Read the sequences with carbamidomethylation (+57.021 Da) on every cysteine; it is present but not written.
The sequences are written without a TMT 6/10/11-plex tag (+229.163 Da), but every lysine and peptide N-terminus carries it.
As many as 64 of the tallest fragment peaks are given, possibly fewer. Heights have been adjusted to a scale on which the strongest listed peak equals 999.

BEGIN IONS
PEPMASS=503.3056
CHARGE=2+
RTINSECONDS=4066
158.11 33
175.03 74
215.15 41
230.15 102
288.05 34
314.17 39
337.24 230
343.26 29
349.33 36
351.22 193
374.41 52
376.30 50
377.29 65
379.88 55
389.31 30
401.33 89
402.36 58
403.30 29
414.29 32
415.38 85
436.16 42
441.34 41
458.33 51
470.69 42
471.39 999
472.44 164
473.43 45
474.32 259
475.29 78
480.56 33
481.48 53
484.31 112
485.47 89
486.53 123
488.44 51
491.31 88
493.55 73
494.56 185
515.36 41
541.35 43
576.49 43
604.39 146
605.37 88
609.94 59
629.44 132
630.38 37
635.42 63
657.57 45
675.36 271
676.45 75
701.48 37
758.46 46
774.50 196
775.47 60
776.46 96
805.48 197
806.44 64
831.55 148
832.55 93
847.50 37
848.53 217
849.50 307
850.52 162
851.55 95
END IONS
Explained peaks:
ion	m/z
y_5	515.36
y_6	629.44
b_1	377.29
b_2	491.31
b_3	604.39
b_4	675.36
b_5	774.50
b_6	831.55
y_1-NH3	158.11
y_2-NH3	215.15
y_3-NH3	314.17
b_2-NH3	474.32
a_1	349.33
p-H2O^2+	494.56
b_2-NH3 isotope	475.29
y_6 isotope	630.38
b_4 isotope	676.45
b_5 isotope	775.47
b_6 isotope	832.55
Peptide: FNIAVGR, 99%
Monoisotopic mass: 1004.5970 Da
Precursor mass error: -0.4 ppm
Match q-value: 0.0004
From protein: Tyrosine--tRNA ligase (tyrS, Q31K19)
Residues: 202-208
Species: Synechococcus elongatus
Measured neutral mass: 1004.597 Da
Order not shown by the fragments: none

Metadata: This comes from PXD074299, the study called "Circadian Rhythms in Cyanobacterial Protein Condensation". Taxonomy: Synechococcus elongatus PCC 7942 = FACHB-805. Experimental condition: strain: PCC 7942; time: dusk; extract: insoluble pellet fraction. Cleaved with trypsin. Spectra were recorded on Orbitrap Fusion Lumos using CID fragmentation. Fragment m/z values are accurate only to about 0.5.